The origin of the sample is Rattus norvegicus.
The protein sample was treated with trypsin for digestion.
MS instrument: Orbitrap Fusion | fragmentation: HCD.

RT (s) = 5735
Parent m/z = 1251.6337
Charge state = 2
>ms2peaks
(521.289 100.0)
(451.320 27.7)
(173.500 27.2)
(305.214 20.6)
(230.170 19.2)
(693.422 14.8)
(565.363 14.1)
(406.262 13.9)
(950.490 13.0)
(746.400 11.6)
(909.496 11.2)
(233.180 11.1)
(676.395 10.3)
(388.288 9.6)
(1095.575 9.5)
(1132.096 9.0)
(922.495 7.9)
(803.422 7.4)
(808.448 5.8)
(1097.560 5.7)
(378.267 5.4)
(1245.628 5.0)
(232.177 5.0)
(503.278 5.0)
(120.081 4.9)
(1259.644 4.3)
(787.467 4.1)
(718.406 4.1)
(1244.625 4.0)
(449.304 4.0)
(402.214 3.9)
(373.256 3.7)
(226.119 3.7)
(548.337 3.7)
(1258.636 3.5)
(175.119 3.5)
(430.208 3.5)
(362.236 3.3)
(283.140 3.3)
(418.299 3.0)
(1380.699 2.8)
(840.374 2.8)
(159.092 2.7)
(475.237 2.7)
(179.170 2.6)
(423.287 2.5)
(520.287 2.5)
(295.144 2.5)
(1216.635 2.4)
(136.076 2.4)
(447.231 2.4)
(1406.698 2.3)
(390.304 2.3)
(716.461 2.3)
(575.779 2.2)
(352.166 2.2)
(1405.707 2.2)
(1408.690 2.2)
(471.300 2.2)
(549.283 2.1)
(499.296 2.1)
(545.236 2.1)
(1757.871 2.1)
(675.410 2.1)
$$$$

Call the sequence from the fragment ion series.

The neutral mass is 2501.253 Da for the 2+ precursor at m/z 1251.6337.

y-ion ladder, read starting at the C-terminus, from H2O plus a proton (19.018):
y1 451.320: +432.302 = K(+304.21)
y2 565.363: +114.043 = N
y3 693.422: +128.059 = Q
y4 808.448: +115.026 = D
y5 909.496: +101.048 = T
y6 1095.575: +186.079 = W
y7 1258.636: +163.061 = Y
y8 1405.707: +147.071 = F
Gap between the last y ion and the whole peptide (MH+): 1096.55 = a stretch that the mass alone does not identify

Stepping through the b ions from the N-terminus, beginning from a proton (1.007):
b1 406.262: +405.255 = T with the terminal +304.21
b2 521.289: +115.027 = D
b4 746.400: +225.111 = possibly P + Q (order not shown)
b5 803.422: +57.022 = G
b6 950.490: +147.068 = F
b7 1097.560: +147.070 = F
b8 1244.625: +147.065 = F

So far the sequence reads (+304.21)-TD[225.111]GFFFYWTDQNK(+304.21), with masses in place of the unread parts.

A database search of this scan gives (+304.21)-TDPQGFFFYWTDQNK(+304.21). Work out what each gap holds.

225.111: PQ, 225.111 by calculation
Its calculated mass is 2501.251 Da, and the precursor gives 2501.253.

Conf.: 0.99
Identified fragments: y1 451.320; y2 565.363; y3 693.422; y4 808.448; y5 909.496; y6 1095.575; y7 1258.636; y8 1405.707; b1 406.262; b2 521.289; b4 746.400; b5 803.422; b6 950.490; b7 1097.560; b8 1244.625; y2-NH3 548.337; y3-H2O 675.410; y3-NH3 676.395; b2-H2O 503.278; a1 378.267; a4 718.406; a6 922.495; a8 1216.635; internal-PQ 226.119; internal-PQG 283.140; internal-FF 295.144; internal-GFF 352.166; internal-PQGF 430.208; Imm-F 120.081; Imm-Y 136.076; Imm-W 159.092; cleaved tag 305.214; b8+i 1245.628; y7+i 1259.644; y8+i 1406.698